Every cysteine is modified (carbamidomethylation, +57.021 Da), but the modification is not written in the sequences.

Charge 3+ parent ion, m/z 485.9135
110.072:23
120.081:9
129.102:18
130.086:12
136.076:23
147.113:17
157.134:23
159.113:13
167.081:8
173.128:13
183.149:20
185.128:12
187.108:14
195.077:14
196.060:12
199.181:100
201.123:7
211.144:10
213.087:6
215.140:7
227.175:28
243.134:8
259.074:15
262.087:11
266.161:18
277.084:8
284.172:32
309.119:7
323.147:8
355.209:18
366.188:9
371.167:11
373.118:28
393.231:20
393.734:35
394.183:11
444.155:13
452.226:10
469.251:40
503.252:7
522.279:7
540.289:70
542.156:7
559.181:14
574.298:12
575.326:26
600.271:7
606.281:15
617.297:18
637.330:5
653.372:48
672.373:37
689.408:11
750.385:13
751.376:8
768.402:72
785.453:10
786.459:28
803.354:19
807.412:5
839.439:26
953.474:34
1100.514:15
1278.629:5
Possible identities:
1) LLEM[Oxidation]NADLANAHK, 99%
Precursor mass error: -0.1 ppm | Backbone bonds with an ion: 11 of 12 | Taxon: Sordaria macrospora | Observed mass: 1454.719 Da
Matched peaks: 147.113 is y1 | 284.172 is y2 | 355.209 is y3 | 469.251 is y4 | 540.289 is y5 | 653.372 is y6 | 768.402 is y7 | 839.439 is y8 | 953.474 is y9 | 1100.514 is y10 | 227.175 is b2 | 503.252 is b4 | 617.297 is b5 | 803.354 is b7 | 129.102 is y1-H2O | 130.086 is y1-NH3 | 266.161 is y2-H2O | 452.226 is y4-NH3 | 750.385 is y7-H2O | 751.376 is y7-NH3 | 606.281 is y11-H2O++ | 600.271 is b5-NH3 | 199.181 is a2 | 157.134 is internal-LA-CO | 185.128 is internal-LA | 215.140 is internal-LE-CO | 243.134 is internal-LE | 259.074 is internal-EM[Oxidation]-H2O | 262.087 is internal-M[Oxidation]N | 277.084 is internal-EM[Oxidation] | 323.147 is internal-NAH | 394.183 is internal-ANAH | 110.072 is H immonium

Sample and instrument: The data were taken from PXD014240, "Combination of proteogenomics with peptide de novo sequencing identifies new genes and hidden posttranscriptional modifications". The biological source of the sample is Sordaria macrospora. Conditions of this sample: strain: R19027 (wild type); genotype: wild type; genome: PRJNA391581; material: mycelium; time: 7 days; medium: BMM liquid medium; method: trypsin digestion, pH 8. Digested with trypsin.